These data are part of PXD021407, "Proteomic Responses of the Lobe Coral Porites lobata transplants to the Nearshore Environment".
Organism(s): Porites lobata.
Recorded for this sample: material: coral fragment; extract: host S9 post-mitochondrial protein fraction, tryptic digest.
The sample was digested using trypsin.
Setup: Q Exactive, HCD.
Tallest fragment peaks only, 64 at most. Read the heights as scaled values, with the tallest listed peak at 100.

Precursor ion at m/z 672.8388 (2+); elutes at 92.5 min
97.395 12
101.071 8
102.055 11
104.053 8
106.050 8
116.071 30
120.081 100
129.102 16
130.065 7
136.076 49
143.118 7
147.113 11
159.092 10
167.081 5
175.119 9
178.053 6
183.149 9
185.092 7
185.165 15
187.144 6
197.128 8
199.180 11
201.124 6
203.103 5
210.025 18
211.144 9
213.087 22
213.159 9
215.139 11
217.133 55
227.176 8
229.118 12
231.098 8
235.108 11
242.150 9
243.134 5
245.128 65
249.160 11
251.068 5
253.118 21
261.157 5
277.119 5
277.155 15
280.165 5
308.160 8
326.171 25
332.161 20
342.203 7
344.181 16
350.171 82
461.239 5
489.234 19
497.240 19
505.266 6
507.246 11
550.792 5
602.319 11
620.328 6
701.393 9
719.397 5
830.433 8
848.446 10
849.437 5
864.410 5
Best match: ETIYIVEFPFS
ID confidence: confident, 99%
Modifications: none; Calculated mass: 1343.6649 Da; Measured neutral mass: 1343.663 Da
Marked peaks: a1 at 102.055 | y1 at 106.050 | imm. F at 120.081 | imm. Y at 136.076 | internal IV-CO at 185.165 | internal TI-CO at 187.144 | internal TI-H2O at 197.128 | internal VE-CO at 201.124 | a2 at 203.103 | b2-H2O at 213.087 | internal IV at 213.159 | internal TI at 215.139 | internal FP-CO at 217.133 | internal VE at 229.118 | b2 at 231.098 | y2-H2O at 235.108 | internal FP at 245.128 | internal IY-CO at 249.160 | y2 at 253.118 | internal EF at 277.119 | internal IY at 277.155 | b3-H2O at 326.171 | y3-H2O at 332.161 | internal IVE at 342.203 | b3 at 344.181 | y3 at 350.171 | b4-H2O at 489.234 | y4 at 497.240 | internal YIVE at 505.266 | b4 at 507.246 | b5-H2O at 602.319 | b5 at 620.328 | b6-H2O at 701.393 | b6 at 719.397 | b7-H2O at 830.433 | b7 at 848.446